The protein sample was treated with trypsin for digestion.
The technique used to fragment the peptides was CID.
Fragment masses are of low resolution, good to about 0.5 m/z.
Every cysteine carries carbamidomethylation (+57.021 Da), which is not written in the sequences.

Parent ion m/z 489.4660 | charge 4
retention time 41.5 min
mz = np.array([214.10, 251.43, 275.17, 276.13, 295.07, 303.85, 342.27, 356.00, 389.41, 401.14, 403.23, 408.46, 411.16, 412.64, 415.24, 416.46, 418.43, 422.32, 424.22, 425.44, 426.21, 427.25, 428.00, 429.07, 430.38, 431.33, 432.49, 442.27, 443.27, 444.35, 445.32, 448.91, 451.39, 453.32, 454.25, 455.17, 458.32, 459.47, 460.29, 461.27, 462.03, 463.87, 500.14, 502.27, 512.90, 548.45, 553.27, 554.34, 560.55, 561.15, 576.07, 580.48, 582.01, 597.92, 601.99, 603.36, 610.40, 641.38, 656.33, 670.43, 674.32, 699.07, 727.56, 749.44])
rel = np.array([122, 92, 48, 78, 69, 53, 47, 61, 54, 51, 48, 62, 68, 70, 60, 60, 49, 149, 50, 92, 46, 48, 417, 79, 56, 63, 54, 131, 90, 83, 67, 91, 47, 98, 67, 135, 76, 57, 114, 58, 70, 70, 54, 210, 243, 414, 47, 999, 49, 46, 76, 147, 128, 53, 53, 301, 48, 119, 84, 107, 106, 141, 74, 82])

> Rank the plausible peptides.
1. FM[Oxidation]YTDWADRHNPETR	0.99

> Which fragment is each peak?
276.13 y2+, 295.07 b2+, 428.00 y10+++, 455.17 y7++, 458.32 b3+, 502.27 y4+, 512.90 y8++, 548.45 y9++, 554.34 y13+++, 603.36 y14+++, 641.38 y10++, 656.33 b5-H2O+, 670.43 b10++, 674.32 b5+, 699.07 y11++, 749.44 y12++

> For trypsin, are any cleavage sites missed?
1, on the C-terminal side of R9.